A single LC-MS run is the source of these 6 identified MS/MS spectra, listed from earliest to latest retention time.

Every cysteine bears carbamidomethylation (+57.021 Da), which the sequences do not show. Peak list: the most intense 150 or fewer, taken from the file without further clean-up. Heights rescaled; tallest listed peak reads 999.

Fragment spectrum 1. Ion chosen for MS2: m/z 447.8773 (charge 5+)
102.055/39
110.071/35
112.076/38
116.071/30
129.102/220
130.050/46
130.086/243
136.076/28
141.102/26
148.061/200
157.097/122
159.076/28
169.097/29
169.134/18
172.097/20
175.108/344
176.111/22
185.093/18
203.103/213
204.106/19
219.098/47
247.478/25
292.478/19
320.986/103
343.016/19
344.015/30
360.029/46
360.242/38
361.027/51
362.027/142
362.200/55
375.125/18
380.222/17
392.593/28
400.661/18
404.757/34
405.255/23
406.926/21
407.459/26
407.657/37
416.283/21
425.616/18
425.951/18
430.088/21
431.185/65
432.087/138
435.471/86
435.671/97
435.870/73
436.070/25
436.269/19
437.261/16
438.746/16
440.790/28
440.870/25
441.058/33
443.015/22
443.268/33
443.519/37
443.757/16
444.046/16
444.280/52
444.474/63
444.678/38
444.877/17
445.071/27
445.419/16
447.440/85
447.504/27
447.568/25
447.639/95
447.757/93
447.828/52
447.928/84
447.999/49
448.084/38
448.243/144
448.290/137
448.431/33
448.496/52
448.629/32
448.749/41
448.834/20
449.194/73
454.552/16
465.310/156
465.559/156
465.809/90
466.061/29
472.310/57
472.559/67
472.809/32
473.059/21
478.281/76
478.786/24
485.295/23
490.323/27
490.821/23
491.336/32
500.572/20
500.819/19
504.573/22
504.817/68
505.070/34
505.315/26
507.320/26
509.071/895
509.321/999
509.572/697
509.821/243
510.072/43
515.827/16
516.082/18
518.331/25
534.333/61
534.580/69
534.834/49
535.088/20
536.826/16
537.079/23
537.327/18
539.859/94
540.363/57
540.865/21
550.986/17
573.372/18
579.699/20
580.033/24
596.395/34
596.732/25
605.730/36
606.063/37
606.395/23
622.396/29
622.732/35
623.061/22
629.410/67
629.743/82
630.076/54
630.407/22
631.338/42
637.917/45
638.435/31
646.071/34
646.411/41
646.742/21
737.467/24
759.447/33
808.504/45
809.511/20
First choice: TTPAKGKKAAKVVPVKAKNVAE
Estimated probability: 0.90
Explained intensity: 16%
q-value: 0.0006
Measured neutral mass: 2234.350 Da
Matched peaks:
y1 148.061
y2 219.098
y6 631.338
y7 759.447
y7 2+ 380.222
y9 2+ 478.281
y17 3+ 579.699
y18 3+ 622.396
y19 3+ 646.071
y20 5+ 407.459
b2 203.103
y1-H2O 130.050
b2-H2O 185.093
a2 175.108
prec-H2O 5+ 444.280
prec-NH3 5+ 444.474
immonium E 102.055
a2 M+1 176.111
b2 M+1 204.106
y20 5+ M+1 407.657
prec-NH3 5+ M+1 444.678
prec-NH3 5+ M+2 444.877
y9 2+ M+1 478.786
y17 3+ M+1 580.033
y18 3+ M+1 622.732
y18 3+ M+2 623.061
y19 3+ M+1 646.411
y19 3+ M+2 646.742

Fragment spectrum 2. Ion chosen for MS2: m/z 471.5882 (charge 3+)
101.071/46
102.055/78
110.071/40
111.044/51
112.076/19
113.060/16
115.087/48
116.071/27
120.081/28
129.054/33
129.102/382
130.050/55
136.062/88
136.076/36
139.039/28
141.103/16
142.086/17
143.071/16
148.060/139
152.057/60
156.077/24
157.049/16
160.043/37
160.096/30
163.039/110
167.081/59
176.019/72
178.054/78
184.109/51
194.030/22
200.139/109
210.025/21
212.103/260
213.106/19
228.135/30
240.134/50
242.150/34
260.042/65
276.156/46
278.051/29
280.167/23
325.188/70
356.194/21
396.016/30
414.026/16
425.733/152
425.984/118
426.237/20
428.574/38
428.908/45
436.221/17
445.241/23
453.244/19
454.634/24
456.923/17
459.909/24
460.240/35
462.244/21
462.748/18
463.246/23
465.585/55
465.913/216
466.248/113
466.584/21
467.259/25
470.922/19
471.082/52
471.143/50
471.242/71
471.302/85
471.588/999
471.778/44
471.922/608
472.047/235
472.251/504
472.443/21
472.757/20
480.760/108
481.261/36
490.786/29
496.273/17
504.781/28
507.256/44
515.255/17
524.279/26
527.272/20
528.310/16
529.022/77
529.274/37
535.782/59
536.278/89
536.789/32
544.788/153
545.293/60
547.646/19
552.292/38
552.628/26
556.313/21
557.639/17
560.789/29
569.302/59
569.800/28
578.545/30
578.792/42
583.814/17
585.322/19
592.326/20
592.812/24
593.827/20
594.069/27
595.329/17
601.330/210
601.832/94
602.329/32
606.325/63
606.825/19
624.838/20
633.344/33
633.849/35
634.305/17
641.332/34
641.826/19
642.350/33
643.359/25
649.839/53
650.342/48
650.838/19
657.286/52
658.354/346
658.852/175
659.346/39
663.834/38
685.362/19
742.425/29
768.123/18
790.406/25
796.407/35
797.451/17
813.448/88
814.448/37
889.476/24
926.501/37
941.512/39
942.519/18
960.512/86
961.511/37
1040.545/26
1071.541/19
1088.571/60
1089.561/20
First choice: PNIQAVRTQEKE
Estimated probability: 0.99
Explained intensity: 54%
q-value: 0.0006
Measured neutral mass: 1411.743 Da
Matched peaks:
y1 148.060
y2 276.156
y5 634.305
y6 790.406
y7 889.476
y7 2+ 445.241
y8 960.512
y8 2+ 480.760
y9 1088.571
y9 2+ 544.788
y10 2+ 601.330
y11 2+ 658.354
b2 212.103
b3 325.188
b4 453.244
b5 524.279
b9 2+ 504.781
b10 2+ 569.302
y1-H2O 130.050
y9-NH3 1071.541
y9-H2O 2+ 535.782
y9-NH3 2+ 536.278
y10-H2O 2+ 592.326
y10-NH3 2+ 592.812
y11-NH3 2+ 649.839
b4-NH3 436.221
b5-NH3 507.256
b6-NH3 606.325
b9-NH3 2+ 496.273
b10-NH3 2+ 560.789
b11-NH3 2+ 624.838
a2 184.109
prec-H2O 3+ 465.585
prec-NH3 3+ 465.913
prec 3+ 471.588
internal NI-CO 200.139
internal NI 228.135
internal IQ 242.150
internal NIQ 356.194
internal RTQE 515.255
immonium Q 101.071
immonium E 102.055
b2 M+1 213.106
prec-NH3 3+ M+1 466.248
prec-NH3 3+ M+2 466.584
prec 3+ M+1 471.922
y8 2+ M+1 481.261
y9 2+ M+1 545.293
b10 2+ M+1 569.800
y10 2+ M+1 601.832
y10 2+ M+2 602.329
y11-NH3 2+ M+1 650.342
y11-NH3 2+ M+2 650.838
y11 2+ M+1 658.852
y8 M+1 961.511

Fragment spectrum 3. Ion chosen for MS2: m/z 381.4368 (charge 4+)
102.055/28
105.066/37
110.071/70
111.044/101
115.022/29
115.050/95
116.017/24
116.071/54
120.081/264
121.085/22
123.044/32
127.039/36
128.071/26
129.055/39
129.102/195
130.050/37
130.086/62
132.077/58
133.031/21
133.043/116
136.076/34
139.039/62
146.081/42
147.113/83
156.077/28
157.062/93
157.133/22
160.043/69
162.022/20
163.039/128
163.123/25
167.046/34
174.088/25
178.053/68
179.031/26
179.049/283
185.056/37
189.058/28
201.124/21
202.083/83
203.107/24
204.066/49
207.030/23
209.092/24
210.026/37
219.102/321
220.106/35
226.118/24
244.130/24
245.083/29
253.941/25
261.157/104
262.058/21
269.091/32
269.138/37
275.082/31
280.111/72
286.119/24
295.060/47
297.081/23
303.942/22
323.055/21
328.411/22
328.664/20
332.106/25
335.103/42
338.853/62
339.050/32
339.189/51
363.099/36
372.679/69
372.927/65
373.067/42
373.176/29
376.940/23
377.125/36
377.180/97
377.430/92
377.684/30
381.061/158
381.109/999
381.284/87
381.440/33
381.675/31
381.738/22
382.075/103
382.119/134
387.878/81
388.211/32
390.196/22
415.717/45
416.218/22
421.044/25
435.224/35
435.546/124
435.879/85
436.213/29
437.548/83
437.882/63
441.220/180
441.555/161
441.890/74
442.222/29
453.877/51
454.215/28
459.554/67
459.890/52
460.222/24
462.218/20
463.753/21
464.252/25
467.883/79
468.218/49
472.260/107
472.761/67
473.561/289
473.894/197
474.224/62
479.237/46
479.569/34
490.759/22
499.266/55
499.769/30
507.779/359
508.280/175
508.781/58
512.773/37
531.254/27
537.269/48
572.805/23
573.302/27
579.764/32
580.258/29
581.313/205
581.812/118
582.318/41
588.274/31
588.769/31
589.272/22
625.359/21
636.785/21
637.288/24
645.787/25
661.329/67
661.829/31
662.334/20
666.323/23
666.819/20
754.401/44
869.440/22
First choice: SNCFAIRHFENK
Estimated probability: 0.99
Explained intensity: 37%
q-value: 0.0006
Measured neutral mass: 1521.718 Da
Matched peaks:
y1 147.113
y2 261.157
y3 390.196
y4 537.269
y4 2+ 269.138
y6 2+ 415.717
y7 2+ 472.260
y8 2+ 507.779
y8 3+ 338.853
y9 2+ 581.313
y9 3+ 387.878
y10 2+ 661.329
y10 3+ 441.220
y11 3+ 479.237
b2 202.083
y1-H2O 129.102
y1-NH3 130.086
y2-NH3 244.130
y5-H2O 2+ 328.664
y8-NH3 2+ 499.266
y9-NH3 2+ 572.805
b2-NH3 185.056
a2 174.088
prec-NH3 4+ 377.180
prec 4+ 381.440
immonium E 102.055
immonium H 110.071
immonium F 120.081
immonium C(cam) 133.043
immonium F M+1 121.085
y8 3+ M+1 339.189
prec-NH3 4+ M+1 377.430
prec-NH3 4+ M+2 377.684
y9 3+ M+1 388.211
y6 2+ M+1 416.218
y10 3+ M+1 441.555
y10 3+ M+2 441.890
y10 3+ M+3 442.222
y7 2+ M+1 472.761
y11 3+ M+1 479.569
y8-NH3 2+ M+1 499.769
y8 2+ M+1 508.280
y8 2+ M+2 508.781
y9-NH3 2+ M+1 573.302
y9 2+ M+1 581.812
y9 2+ M+2 582.318
y10 2+ M+1 661.829
y10 2+ M+2 662.334

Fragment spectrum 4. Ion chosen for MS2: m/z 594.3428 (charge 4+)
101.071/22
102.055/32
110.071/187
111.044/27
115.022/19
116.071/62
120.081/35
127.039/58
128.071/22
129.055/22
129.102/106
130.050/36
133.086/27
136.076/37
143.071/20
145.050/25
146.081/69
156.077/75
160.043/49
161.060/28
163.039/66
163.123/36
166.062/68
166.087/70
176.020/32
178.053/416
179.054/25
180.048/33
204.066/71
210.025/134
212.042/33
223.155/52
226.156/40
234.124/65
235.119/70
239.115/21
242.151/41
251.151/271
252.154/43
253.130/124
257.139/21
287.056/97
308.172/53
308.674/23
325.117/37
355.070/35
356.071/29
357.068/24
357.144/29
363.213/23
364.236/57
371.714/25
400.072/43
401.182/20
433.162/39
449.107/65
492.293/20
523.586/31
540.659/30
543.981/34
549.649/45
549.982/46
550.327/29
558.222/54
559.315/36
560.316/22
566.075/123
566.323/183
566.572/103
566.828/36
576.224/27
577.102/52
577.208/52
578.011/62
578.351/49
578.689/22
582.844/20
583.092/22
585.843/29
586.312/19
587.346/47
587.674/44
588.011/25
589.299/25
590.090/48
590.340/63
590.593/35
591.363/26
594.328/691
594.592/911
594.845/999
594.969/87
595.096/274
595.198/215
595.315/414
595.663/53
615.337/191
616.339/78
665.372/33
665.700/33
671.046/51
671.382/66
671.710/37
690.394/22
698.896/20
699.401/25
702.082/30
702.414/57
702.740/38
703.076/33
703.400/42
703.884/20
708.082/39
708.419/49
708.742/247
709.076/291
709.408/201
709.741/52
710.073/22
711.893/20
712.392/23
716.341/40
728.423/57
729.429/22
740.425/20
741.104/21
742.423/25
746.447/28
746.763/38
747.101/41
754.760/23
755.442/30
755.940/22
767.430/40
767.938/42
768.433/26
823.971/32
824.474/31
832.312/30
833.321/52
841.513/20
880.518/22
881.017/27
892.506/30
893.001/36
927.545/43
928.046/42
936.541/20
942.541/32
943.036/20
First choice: LHLQVLSTRNENKLLPKHPH
Estimated probability: 0.90
Explained intensity: 31%
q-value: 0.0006
Measured neutral mass: 2373.342 Da
Matched peaks:
y1 156.077
y2 253.130
y5 615.337
y5 2+ 308.172
y6 728.423
y7 841.513
y15 2+ 892.506
y17 3+ 671.046
y18 3+ 708.742
y19 4+ 566.075
b2 251.151
b3 364.236
b4 492.293
b5 591.363
b13 2+ 767.430
b14 2+ 823.971
b14 3+ 549.649
b15 2+ 880.518
b15 3+ 587.346
b18 3+ 708.082
b19 3+ 740.425
y2-H2O 235.119
a2 223.155
prec-NH3 4+ 590.090
internal PKH 363.213
immonium Q 101.071
immonium E 102.055
immonium H 110.071
b2 M+1 252.154
y5 2+ M+1 308.674
b14 3+ M+1 549.982
y19 4+ M+1 566.323
y19 4+ M+2 566.572
y19 4+ M+3 566.828
prec-NH3 4+ M+1 590.340
prec-NH3 4+ M+2 590.593
y5 M+1 616.339
y17 3+ M+1 671.382
b18 3+ M+1 708.419
y18 3+ M+1 709.076
y18 3+ M+2 709.408
y18 3+ M+3 709.741
y6 M+1 729.429
b13 2+ M+1 767.938
b14 2+ M+1 824.474
b15 2+ M+1 881.017
y15 2+ M+1 893.001

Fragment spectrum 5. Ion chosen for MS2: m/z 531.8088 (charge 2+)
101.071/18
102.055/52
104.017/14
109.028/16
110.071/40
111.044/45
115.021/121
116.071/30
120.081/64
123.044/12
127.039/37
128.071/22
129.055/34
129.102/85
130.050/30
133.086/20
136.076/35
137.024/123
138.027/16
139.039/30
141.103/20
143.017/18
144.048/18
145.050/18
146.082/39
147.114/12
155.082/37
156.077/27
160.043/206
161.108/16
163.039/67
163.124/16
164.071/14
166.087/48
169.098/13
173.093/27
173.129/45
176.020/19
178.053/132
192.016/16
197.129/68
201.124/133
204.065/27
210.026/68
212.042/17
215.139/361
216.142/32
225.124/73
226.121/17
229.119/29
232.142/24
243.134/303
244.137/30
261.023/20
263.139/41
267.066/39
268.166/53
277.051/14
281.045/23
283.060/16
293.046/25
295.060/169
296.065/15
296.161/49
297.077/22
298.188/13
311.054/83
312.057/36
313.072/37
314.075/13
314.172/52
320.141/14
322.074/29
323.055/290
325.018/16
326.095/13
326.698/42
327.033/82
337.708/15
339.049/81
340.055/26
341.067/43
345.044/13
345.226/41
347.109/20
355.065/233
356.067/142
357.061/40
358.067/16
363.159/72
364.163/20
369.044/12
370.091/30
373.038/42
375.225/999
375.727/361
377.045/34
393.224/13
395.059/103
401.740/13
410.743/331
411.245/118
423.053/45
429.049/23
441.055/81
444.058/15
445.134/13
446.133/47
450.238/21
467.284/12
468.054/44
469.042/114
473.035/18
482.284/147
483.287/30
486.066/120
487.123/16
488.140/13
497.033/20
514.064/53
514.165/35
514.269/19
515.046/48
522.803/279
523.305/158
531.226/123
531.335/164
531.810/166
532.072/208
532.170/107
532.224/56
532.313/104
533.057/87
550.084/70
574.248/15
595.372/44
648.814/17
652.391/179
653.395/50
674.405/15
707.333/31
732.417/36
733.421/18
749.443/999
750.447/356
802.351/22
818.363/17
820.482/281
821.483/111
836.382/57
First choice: ELAPGLHLRG
Estimated probability: 0.99
Explained intensity: 51%
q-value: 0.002
Measured neutral mass: 1061.603 Da
Matched peaks:
y2 232.142
y3 345.226
y4 482.284
y5 595.372
y5 2+ 298.188
y6 652.391
y6 2+ 326.698
y7 749.443
y7 2+ 375.225
y8 820.482
y8 2+ 410.743
y9 2+ 467.284
b2 243.134
b3 314.172
y7-NH3 732.417
b2-H2O 225.124
b3-H2O 296.161
b5-H2O 450.238
a1 102.055
a2 215.139
prec-H2O 2+ 522.803
prec 2+ 531.810
internal AP-CO 141.103
internal PG 155.082
internal AP 169.098
internal APG 226.121
internal PGL 268.166
immonium H 110.071
a2 M+1 216.142
b2 M+1 244.137
y7 2+ M+1 375.727
y8 2+ M+1 411.245
y4 M+1 483.287
prec-H2O 2+ M+1 523.305
y6 M+1 653.395
y7-NH3 M+1 733.421
y7 M+1 750.447
y8 M+1 821.483

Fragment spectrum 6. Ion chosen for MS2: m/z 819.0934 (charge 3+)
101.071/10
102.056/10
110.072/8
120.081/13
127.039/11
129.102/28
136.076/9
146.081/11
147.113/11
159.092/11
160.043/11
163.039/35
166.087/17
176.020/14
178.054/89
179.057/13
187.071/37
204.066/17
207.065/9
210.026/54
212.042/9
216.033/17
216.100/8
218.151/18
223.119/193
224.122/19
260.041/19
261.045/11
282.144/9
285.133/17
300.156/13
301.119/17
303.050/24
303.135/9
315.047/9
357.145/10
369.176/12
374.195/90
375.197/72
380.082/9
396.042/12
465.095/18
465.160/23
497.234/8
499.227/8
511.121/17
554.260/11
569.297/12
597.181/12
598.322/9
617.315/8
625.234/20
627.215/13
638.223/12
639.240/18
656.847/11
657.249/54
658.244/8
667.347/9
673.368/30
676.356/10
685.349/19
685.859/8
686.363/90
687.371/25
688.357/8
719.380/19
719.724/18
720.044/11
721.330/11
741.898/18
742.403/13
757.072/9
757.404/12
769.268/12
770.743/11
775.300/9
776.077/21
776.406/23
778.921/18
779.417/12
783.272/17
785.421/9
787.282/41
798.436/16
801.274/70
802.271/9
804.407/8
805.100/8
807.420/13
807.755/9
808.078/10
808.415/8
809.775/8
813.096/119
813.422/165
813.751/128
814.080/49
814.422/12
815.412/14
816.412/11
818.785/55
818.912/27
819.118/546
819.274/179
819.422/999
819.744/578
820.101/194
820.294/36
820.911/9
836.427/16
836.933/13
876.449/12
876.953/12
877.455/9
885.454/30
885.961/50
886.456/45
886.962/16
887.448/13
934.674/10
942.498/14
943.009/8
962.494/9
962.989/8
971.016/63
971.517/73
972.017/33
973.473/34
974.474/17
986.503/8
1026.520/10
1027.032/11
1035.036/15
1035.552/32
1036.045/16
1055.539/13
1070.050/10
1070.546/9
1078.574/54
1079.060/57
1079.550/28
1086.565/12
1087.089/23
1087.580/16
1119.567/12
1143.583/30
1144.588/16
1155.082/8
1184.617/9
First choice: EGLSQGLVDREKGLSAEPGWQAK
Estimated probability: 0.99
Explained intensity: 22%
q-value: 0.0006
Measured neutral mass: 2454.258 Da
Matched peaks:
y1 147.113
y2 218.151
y6 686.363
y7 815.412
y9 973.473
y10 1086.565
y11 1143.583
y14 2+ 778.921
y15 2+ 836.427
y16 2+ 885.961
y17 2+ 942.498
y18 2+ 971.016
y19 2+ 1035.036
y20 2+ 1078.574
y20 3+ 719.380
y21 3+ 757.072
y22 3+ 776.077
b2 187.071
b3 300.156
b7 685.349
b10 1055.539
b12 2+ 656.847
b14 2+ 741.898
b15 2+ 785.421
b17 2+ 885.454
b19 2+ 962.494
b21 2+ 1119.567
b22 2+ 1155.082
y1-H2O 129.102
y19-NH3 2+ 1026.520
y20-NH3 2+ 1070.050
b3-H2O 282.144
b4-H2O 369.176
b5-H2O 497.234
b6-H2O 554.260
b7-H2O 667.347
b13-H2O 2+ 676.356
b17-H2O 2+ 876.449
a1 102.056
prec-H2O 3+ 813.096
immonium Q 101.071
immonium W 159.092
y6 M+1 687.371
b14 2+ M+1 742.403
y21 3+ M+1 757.404
y22 3+ M+1 776.406
y14 2+ M+1 779.417
y7 M+1 816.412
y15 2+ M+1 836.933
b17-H2O 2+ M+1 876.953
b17-H2O 2+ M+2 877.455
y16 2+ M+1 886.456
y16 2+ M+2 886.962
b19 2+ M+1 962.989
y18 2+ M+1 971.517
y18 2+ M+2 972.017
y9 M+1 974.474
y20-NH3 2+ M+1 1070.546
y11 M+1 1144.588

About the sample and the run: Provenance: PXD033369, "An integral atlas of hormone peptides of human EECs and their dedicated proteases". The sample originates from Homo sapiens. Sample details: genotype: CPE knockout. Sample preparation did not include digestion with a protease. Instrument | Orbitrap Exploris 480.